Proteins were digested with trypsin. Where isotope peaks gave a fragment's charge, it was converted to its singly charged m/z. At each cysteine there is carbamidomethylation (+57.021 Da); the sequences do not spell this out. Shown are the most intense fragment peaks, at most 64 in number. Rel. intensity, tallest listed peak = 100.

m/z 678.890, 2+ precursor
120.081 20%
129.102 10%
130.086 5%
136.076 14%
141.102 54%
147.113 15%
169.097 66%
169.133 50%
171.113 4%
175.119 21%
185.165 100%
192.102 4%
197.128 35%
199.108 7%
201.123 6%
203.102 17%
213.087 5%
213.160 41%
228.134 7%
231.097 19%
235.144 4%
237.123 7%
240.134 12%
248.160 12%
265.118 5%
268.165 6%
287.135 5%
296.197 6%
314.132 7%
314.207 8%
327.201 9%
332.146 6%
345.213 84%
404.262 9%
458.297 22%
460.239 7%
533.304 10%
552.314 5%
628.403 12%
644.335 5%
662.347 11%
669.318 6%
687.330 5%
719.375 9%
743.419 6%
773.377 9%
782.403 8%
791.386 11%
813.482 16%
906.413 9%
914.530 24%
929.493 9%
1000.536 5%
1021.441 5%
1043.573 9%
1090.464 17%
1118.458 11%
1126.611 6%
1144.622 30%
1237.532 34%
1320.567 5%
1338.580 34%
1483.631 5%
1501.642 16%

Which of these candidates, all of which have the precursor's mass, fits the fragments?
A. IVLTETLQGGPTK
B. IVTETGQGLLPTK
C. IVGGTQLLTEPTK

The answer is B. Matched fragment ions of the b and y series: 5 for A, 11 for B and 6 for C.

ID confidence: 99%
Interpreted peaks: 185.165 a2; 345.213 y3; 213.160 b2; 1144.622 y11; 914.530 y9; 458.297 y4; 813.482 y8; 147.113 y1; 628.403 y6; 248.160 y2; 129.102 y1-18; 327.201 y3-18; 1043.573 y10; 314.207 b3; 296.197 b3-18; 1126.611 y11-18; 332.146 internal TET; 130.086 y1-17; 287.135 internal TGQ